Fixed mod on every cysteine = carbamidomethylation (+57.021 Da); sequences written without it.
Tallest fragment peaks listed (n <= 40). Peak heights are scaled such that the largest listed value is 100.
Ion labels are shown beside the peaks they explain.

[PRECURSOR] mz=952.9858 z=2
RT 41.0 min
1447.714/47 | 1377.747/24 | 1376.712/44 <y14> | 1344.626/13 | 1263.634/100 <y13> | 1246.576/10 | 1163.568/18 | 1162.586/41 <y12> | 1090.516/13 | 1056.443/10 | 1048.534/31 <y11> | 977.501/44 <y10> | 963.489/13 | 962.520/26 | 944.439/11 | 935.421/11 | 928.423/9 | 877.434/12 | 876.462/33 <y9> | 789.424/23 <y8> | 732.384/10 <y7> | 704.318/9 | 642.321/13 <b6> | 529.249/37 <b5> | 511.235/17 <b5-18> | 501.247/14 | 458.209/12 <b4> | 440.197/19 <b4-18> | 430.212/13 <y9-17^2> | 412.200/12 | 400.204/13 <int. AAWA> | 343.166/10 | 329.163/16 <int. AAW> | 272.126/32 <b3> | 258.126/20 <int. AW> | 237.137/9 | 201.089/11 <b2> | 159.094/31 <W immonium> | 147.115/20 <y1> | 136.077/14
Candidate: EAAWAITNATSGGSAEQIK - 99%
Precursor mass error: +15.5 ppm | Matched intensity: 67% | Bond coverage: 12 of 18 | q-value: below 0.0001 | Protein match: Importin subunit alpha-5 (KPNA1, P52294) | Organism: Homo sapiens | Measured neutral mass: 1903.957 Da

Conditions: Organism: Homo sapiens. The sample: strain: HK-2; material: cells; treatment: sodium oxalate. enzyme=trypsin. The instrument in this experiment was Q Exactive; ions were fragmented by HCD.